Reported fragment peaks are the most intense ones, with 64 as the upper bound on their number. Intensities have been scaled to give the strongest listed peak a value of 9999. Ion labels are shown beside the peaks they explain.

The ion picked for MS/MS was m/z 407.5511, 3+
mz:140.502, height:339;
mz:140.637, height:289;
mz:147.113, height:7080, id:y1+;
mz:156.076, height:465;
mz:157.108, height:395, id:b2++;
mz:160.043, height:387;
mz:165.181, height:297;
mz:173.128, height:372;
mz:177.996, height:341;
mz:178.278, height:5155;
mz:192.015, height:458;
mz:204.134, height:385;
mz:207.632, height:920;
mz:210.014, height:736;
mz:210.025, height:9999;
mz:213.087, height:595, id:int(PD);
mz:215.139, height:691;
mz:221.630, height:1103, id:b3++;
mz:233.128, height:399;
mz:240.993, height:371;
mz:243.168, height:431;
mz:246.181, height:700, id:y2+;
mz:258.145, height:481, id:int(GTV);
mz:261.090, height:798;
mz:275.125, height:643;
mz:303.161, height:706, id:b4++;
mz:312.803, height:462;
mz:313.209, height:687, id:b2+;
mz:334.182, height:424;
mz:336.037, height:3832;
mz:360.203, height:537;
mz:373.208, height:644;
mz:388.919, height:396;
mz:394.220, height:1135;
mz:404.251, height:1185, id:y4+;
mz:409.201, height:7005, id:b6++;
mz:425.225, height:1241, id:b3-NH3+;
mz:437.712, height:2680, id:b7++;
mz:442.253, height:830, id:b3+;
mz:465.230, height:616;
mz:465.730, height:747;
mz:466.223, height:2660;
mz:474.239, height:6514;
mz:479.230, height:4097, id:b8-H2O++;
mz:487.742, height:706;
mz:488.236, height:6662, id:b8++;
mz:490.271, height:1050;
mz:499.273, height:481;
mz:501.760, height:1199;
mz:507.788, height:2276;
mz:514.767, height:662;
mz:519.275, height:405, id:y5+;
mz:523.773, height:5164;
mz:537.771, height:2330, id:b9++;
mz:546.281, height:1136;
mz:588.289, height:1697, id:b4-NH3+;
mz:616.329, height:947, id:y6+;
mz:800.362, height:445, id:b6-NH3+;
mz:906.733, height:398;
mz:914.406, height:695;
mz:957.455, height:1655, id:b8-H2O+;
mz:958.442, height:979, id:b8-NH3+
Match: RREYPDGTVK (99%)
PTMs: none; Elemental formula: C52H85N17O17; Calculated mass: 1219.6309 Da; Intensity explained: 44%; Cleavages seen: 8 of 9

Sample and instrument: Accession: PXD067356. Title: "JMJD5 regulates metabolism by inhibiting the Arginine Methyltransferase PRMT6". Species listed for the study: Homo sapiens and Mus musculus. Conditions of this sample: genotype: JMJD5 catalytically dead mutant. Cleaved with trypsin. Spectra were recorded on Orbitrap Fusion Lumos using HCD fragmentation.